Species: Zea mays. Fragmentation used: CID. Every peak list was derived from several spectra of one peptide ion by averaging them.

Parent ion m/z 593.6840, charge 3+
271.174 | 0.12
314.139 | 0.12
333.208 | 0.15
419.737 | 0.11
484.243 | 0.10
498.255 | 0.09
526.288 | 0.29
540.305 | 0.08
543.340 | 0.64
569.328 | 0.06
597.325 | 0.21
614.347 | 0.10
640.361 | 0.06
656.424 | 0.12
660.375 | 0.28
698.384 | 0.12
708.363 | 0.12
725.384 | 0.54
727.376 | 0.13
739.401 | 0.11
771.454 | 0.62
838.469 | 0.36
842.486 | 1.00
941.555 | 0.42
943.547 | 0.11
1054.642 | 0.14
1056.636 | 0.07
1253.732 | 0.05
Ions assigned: y3+ +SVK = 333.208, y5+ +PL = 543.340, y6+ +I = 656.424, y7+ +D = 771.454, y8+ +A = 842.486, y9+ +V = 941.555, y10+ +L = 1054.642, y12+ +AQ = 1253.732, b7+ = 526.288, b8+ +A = 597.325, b9+ +Q = 725.384, b10+ +L = 838.469, b9-NH3+ = 708.363, a8+ = 569.328
Best match: LGGAGAVAQLVADIPLSVK - very strong
Formula: C80H139N21O24
Bond coverage: 9 of 18
Residues whose order the peaks leave open: L1-V7, P15-L16, S17-K19